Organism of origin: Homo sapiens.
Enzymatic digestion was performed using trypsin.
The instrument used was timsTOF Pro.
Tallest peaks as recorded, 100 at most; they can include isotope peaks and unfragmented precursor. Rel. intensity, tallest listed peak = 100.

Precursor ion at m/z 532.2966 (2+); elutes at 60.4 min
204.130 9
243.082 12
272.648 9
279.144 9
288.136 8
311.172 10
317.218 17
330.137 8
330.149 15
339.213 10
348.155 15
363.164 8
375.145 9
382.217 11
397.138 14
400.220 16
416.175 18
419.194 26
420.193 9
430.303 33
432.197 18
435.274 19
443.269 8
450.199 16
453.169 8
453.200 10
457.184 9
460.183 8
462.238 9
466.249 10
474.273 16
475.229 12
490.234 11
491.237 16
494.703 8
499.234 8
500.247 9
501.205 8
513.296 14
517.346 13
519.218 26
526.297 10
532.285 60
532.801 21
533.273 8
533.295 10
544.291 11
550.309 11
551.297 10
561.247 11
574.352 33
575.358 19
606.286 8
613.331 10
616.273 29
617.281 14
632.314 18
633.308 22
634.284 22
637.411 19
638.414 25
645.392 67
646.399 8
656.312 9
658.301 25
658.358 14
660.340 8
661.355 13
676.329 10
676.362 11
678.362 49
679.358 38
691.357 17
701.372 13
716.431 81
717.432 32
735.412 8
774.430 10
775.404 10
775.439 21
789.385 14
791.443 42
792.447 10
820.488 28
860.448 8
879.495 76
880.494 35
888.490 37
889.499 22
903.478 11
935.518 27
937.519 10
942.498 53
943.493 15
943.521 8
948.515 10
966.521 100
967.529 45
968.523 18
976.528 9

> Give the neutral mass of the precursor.
The value is 1062.579 Da, the product of (m/z − 1.00728) and 2.

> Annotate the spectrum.
204.130 y2+ +GK
317.218 y3+ +I
430.303 y4+ +I
574.352 y6+ +GS
645.392 y7+ +A
716.431 y8+ +A
879.495 y9+ +Y
966.521 y10+ +S
348.155 b3+ +PSY
419.194 b4+ +A
490.234 b5+ +A
634.284 b7+ +GS
860.448 b9+ +II
948.515 y10-H2O+
330.149 b3-H2O+
616.273 b7-H2O+
462.238 a5+
606.286 a7+
363.164 internal YAAG
575.358 y6+ iso1
617.281 b7-H2O+ iso1
646.399 y7+ iso1
717.432 y8+ iso1
880.494 y9+ iso1
967.529 y10+ iso1

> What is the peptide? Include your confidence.
PSYAAGSIIGK, near certain, 99%

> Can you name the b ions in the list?
b3, b4, b5, b7 and b9.